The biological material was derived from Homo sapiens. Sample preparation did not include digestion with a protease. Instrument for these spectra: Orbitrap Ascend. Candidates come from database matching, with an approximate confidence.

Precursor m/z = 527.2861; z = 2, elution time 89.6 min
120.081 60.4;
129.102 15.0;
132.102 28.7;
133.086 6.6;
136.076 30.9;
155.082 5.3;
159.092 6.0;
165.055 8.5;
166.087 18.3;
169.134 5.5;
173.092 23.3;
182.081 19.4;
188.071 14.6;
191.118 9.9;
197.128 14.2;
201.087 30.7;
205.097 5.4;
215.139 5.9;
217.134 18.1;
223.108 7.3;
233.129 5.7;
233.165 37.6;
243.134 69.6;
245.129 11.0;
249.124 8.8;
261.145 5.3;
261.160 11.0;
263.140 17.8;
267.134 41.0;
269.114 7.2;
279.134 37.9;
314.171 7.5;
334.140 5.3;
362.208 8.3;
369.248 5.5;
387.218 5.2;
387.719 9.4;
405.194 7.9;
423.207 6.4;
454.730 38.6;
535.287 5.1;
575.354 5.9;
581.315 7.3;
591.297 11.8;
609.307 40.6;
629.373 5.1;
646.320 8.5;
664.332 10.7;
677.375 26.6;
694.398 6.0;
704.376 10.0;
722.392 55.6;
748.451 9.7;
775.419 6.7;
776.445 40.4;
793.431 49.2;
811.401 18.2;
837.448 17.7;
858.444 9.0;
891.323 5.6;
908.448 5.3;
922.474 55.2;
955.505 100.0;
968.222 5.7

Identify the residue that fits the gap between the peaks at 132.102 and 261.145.
Taking the difference yields 129.043, in agreement with glutamate (E), residue mass 129.043.

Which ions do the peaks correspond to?
132.102 y1, 136.076 imm. Y, 243.134 y2-H2O, 261.145 y2, 314.171 y3-H2O, 405.194 b3-H2O, 423.207 b3, 581.315 a5, 591.297 b5-H2O, 609.307 b5, 694.398 a6, 704.376 b6-H2O, 722.392 b6, 775.419 b7-H2O, 793.431 b7, 922.474 b8

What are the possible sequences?
KYMSVIAEL - 99%
Apparently also in the isolation window: FPFESGKPF, 2+, precursor 528.26. Ions: 166.087 y1, 245.129 b2, 263.140 y2, 535.287 y5, 664.332 y6, 811.401 y7, 908.448 y8